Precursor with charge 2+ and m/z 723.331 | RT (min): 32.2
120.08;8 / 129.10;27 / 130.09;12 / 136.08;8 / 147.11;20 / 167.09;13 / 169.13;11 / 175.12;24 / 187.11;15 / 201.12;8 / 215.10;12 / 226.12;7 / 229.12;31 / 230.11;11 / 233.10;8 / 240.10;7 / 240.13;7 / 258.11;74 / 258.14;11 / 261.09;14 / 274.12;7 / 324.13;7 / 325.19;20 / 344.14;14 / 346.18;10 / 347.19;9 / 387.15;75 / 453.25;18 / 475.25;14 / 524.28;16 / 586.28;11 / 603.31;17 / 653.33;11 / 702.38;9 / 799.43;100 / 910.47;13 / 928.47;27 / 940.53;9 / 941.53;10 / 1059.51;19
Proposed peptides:
  (+43.01)-DVEMEPVQQAEK, 99%
Elemental formula: C59H96N16O24S
Matched intensity: 78%
Cleavages seen: 9 of 11
Measured neutral mass: 1444.647 Da
Stretches of unproven order: D1-V2, A10-E11
Interpreted peaks:
120.08;8 (none) / 129.10;27 (y1-18) / 130.09;12 (y1-17) / 136.08;8 (none) / 147.11;20 (y1) / 167.09;13 (none) / 169.13;11 (none) / 175.12;24 (none) / 187.11;15 (none) / 201.12;8 (int VE-28) / 215.10;12 (none) / 226.12;7 (none) / 229.12;31 (int VE) / 230.11;11 (a2) / 233.10;8 (int EM-28) / 240.10;7 (b2-18) / 240.13;7 (none) / 258.11;74 (b2) / 258.14;11 (y2-18) / 261.09;14 (int EM) / 274.12;7 (none) / 324.13;7 (none) / 325.19;20 (int PVQ) / 344.14;14 (none) / 346.18;10 (none) / 347.19;9 (y3) / 387.15;75 (b3) / 453.25;18 (int PVQQ) / 475.25;14 (y4) / 524.28;16 (int PVQQA) / 586.28;11 (y5-17) / 603.31;17 (y5) / 653.33;11 (int PVQQAE) / 702.38;9 (y6) / 799.43;100 (y7) / 910.47;13 (y8-18) / 928.47;27 (y8) / 940.53;9 (none) / 941.53;10 (none) / 1059.51;19 (y9)

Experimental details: Sample species: Homo sapiens. Sample conditions: clinical group: histologically normal; time: adult; material: monocytes; extract: basic reversed-phase peptide fractionation; method: basic reversed-phase fractionation, LTQ Orbitrap Elite; fraction: 06. Digestion of the proteins employed trypsin. Fragmentation mode: HCD.